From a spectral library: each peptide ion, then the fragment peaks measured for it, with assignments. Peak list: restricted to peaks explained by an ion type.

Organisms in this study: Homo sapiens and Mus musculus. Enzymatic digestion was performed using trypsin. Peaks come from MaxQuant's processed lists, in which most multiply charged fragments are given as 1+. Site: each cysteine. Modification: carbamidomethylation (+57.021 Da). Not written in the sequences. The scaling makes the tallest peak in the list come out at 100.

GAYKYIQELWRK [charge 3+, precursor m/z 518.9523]
101.07 ... 36 "a2"
102.05 ... 18 "immonium E"
129.07 ... 15 "b2"
129.10 ... 100 "y1-H2O"
136.07 ... 44 "immonium Y"
489.29 ... 12 "y3"
602.37 ... 11 "y4"
696.37 ... 16 "b6"
731.41 ... 12 "y5"
1135.61 ... 20 "y8"
1263.71 ... 23 "y9"
1426.77 ... 33 "y10"
Estimated probability: 99%